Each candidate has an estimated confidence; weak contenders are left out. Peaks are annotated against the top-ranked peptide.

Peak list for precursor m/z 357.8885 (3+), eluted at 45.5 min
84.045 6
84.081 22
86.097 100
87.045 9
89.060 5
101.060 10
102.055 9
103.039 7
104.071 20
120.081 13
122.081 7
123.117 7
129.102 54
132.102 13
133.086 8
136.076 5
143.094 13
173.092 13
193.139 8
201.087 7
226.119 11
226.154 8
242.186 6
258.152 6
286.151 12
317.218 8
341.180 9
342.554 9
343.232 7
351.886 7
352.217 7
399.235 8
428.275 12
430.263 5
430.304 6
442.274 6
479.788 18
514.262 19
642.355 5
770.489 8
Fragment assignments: 132.102 = y(1)+ +L; 317.218 = y(3)+ +KG; 430.304 = y(4)+ +I; 286.151 = b(2)+ +RE; 399.235 = b(3)+ +L; 514.262 = b(4)+ +D; 642.355 = b(5)+ +K; 442.274 = b(7)++ +IK; 351.886 = prec-H2O+++; 352.217 = prec-NH3+++; 84.045 = imm(E-H2O); 84.081 = imm(K-NH3); 86.097 = imm(L/I); 102.055 = imm(E)
Top candidate: RELDKIKGL
Reliability: near certain
Other contenders: n/a
Chemical formula: C47H86N14O14
Monoisotopic mass: 1070.6448 Da
Precursor mass error: -1.0 ppm
Explained intensity: 45%
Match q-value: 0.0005
From protein: Nuclear RNA export factor 1 (NXF1, Q9UBU9)
Location: 307-315
Neutral mass: 1070.644 Da
Residues the ladder does not order: R1-E2

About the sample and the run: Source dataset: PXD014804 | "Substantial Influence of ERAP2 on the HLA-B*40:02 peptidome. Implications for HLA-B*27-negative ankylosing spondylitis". This one is from Homo sapiens. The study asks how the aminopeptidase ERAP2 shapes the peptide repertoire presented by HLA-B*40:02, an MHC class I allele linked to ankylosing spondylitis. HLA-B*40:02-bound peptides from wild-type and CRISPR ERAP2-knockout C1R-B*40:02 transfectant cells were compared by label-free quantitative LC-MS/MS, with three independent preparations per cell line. Sample conditions: strain: HMy2.C1R transfected with HLA-B*40:02; material: B lymphoblastoid cells; extract: HLA class I-bound peptides (W6/32 immunoaffinity, acid elution). No protease was added before measurement. Fragmentation by HCD; spectra measured on Q Exactive.